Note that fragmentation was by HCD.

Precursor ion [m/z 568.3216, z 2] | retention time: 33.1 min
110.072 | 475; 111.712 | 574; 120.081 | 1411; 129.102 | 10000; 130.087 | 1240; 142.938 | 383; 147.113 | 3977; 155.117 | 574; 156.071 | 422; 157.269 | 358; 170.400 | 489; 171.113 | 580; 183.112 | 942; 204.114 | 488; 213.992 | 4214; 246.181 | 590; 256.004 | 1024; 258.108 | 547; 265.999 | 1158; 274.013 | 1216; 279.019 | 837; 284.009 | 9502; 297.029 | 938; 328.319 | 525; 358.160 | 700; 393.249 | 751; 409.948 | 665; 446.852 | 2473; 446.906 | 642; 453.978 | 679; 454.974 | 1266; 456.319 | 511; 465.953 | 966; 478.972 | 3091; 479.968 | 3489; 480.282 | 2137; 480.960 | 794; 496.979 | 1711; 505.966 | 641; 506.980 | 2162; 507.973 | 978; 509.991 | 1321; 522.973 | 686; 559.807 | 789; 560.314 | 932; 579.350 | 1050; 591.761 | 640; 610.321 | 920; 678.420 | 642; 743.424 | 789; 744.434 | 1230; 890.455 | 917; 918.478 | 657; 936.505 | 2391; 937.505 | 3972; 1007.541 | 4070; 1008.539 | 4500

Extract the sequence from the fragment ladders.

The precursor at m/z 568.3216, charge 2+, has a neutral mass of 1134.629 Da.

Start at 19.018 (water plus a proton) and follow the y series from the C-terminus:
y1 147.113: +128.095 = K
y2 246.181: +99.068 = V
y3 393.249: +147.068 = F
y4 480.282: +87.033 = S
y5 579.350: +99.068 = V
y6 678.420: +99.070 = V
y8 936.505: +258.085 = possibly E + E
y9 1007.541: +71.036 = A
From the final y ion to the whole peptide (MH+): 128.09 = K

These steps get as far as KA{258.085}VVSFVK, leaving the gaps open.

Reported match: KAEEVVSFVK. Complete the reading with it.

Gap 258.085 -> EE (258.085)
Peptide mass: 1134.628 Da (calculated).

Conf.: firm
Fragment annotation:
y(1)	147.113
y(2)	246.181
y(3)	393.249
y(4)	480.282
y(5)	579.350
y(6)	678.420
y(8)	936.505
y(9)	1007.541
b(8)	890.455
y(1)-H2O	129.102
y(1)-NH3	130.087
b(2)-NH3	183.112
precursor-NH3++	559.807
internal EEV	358.160
immonium F	120.081
precursor-NH3++ 13C	560.314
y(9) 13C	1008.539